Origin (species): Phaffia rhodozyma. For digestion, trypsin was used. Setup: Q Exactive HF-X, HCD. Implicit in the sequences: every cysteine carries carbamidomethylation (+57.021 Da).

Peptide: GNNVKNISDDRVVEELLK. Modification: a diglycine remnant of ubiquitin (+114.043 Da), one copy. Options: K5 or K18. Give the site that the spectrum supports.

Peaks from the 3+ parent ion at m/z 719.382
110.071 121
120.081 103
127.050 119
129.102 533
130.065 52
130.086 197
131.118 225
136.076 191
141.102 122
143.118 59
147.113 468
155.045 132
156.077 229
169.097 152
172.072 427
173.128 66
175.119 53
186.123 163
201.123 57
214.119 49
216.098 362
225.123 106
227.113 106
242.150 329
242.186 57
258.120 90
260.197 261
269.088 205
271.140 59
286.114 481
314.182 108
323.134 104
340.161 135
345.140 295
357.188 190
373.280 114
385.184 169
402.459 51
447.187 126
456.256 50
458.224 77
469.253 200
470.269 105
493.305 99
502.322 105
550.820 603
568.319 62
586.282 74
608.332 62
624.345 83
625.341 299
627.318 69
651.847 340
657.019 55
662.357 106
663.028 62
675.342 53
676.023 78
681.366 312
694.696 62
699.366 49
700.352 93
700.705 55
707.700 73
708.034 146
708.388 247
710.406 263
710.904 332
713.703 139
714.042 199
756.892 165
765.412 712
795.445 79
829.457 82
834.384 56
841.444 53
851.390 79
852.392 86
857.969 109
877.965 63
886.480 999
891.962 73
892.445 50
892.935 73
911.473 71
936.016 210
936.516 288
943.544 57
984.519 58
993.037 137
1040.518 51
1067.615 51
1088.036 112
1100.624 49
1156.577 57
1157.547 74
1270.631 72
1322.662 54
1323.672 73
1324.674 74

Result: site K5, GNNVK[GG]NISDDRVVEELLK. Ion(s) y(1)+ at 147.113, y(9)++ at 550.820 and y(11)++ at 651.847: match for K5, no match for K18.

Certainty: very strong
Ion assignments: {"129.102": "y(1)-H2O+", "130.086": "y(1)-NH3+", "147.113": "y(1)+", "155.045": "b(2)-NH3+", "172.072": "b(2)+", "173.128": "internal IS-CO", "186.123": "internal NV-CO", "201.123": "internal IS", "214.119": "internal NV", "242.186": "y(2)-H2O+", "258.120": "a(3)+", "260.197": "y(2)+", "269.088": "b(3)-NH3+", "286.114": "b(3)+", "357.188": "a(4)+", "373.280": "y(3)+", "385.184": "b(4)+", "456.256": "internal NVK[GG]", "470.269": "internal K[GG]NI", "493.305": "y(8)++", "502.322": "y(4)+", "550.820": "y(9)++", "608.332": "y(10)++", "624.345": "y(15)+++", "627.318": "b(5)+", "651.847": "y(11)++", "662.357": "y(16)+++", "708.388": "y(12)++", "713.703": "parent-NH3+++", "714.042": "parent-NH3+++ isotope", "756.892": "y(13)-NH3++", "765.412": "y(13)++", "877.965": "y(14)-NH3++", "886.480": "y(14)++", "936.016": "y(15)++", "936.516": "y(15)++ isotope", "984.519": "y(16)-NH3++", "993.037": "y(16)++", "1100.624": "y(9)+"}